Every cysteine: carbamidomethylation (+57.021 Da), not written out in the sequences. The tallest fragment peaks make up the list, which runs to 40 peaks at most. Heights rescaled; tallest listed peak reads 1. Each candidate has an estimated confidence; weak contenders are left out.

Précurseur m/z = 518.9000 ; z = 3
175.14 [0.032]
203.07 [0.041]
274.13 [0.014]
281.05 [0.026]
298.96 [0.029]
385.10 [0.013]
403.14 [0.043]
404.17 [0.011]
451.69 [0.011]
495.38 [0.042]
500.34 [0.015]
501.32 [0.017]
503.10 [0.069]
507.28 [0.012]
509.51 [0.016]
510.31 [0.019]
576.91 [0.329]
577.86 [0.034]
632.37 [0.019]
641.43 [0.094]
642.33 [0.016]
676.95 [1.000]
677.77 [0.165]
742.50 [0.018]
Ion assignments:
- 203.07: b2
- 274.13: b3
- 403.14: b4
- 404.17: b4 isotope
- 495.38: y13+++
- 576.91: y10++
- 641.43: y11++
- 676.95: y12++
Putative peptide: AMAEPDEEAEHGLR
Match probability: 0.90
Mods: none
Molecular formula: C63H99N19O25S
Theoretical neutral mass: 1553.6780 Da
Error: +0.1 ppm
Share of listed intensity explained: 76%
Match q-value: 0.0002
Species: Ceratopteris richardii
Measured neutral mass: 1553.678 Da

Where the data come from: This one is from Ceratopteris richardii. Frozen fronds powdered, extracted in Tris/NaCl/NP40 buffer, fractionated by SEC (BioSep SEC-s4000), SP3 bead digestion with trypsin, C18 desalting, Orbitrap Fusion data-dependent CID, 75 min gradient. The sample: run type: fraction series; material: frond extract; extract: native extract, size exclusion chromatography. Digestion of the proteins employed trypsin. MS instrument: Orbitrap Fusion. Low-resolution MS/MS; allow 0.5 m/z on fragment masses.